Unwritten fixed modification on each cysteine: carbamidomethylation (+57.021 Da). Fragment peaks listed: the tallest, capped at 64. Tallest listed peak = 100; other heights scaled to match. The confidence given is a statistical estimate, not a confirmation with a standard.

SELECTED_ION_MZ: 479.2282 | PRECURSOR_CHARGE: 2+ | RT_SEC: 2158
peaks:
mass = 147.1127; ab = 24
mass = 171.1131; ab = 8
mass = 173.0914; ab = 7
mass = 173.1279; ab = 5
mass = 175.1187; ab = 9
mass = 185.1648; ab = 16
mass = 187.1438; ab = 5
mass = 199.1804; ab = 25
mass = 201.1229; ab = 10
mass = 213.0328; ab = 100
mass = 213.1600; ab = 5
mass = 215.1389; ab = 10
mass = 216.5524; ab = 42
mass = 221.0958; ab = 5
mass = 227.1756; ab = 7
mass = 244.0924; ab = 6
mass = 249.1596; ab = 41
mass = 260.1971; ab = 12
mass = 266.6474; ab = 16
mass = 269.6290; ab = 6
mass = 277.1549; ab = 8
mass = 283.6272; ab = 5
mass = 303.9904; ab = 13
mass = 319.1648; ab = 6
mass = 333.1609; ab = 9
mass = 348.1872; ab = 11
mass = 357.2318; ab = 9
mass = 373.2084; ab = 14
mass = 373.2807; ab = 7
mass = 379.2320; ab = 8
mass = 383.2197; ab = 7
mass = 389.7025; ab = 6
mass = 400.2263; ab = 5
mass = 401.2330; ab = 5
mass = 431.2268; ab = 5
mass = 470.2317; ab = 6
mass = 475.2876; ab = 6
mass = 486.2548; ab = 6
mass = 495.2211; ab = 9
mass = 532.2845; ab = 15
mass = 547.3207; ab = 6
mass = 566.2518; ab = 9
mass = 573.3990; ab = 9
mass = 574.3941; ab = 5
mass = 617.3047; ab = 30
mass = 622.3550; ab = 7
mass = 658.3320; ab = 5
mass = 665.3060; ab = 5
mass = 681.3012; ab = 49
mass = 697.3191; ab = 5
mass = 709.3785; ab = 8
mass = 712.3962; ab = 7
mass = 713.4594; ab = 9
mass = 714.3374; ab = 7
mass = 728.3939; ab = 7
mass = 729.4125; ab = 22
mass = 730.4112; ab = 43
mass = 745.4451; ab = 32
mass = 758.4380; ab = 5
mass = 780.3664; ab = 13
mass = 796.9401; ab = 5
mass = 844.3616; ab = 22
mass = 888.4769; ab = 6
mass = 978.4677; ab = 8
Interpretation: IYWM[Oxidation]NSK
Chance of being right: 0.99
Formula: C44H64N10O12S
Bonds covered: 5 of 6
From protein: Neural cell adhesion molecule L1 (L1CAM, A0A3Q1MLS9)
Species: Bos taurus
Observed mass: 956.442 Da
Residues whose order the peaks leave open: N5-S6
Fragment ions: y1 at 147.1127, a2 at 249.1596, b2 at 277.1549, y3 at 348.1872, y4-CH4SO at 431.2268, y4 at 495.2211, y5-CH4SO at 617.3047, y5 at 681.3012, y6-CH4SO at 780.3664, y6 at 844.3616

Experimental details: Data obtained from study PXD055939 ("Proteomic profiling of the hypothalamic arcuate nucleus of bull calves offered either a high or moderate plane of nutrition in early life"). organism=Bos taurus. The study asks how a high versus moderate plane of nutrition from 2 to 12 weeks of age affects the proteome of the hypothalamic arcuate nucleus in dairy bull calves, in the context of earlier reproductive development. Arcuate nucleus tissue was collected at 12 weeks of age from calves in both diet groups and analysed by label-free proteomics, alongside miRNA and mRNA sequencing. Enzyme used for proteolysis: trypsin. Fragment spectra were generated by HCD and measured on Q Exactive HF.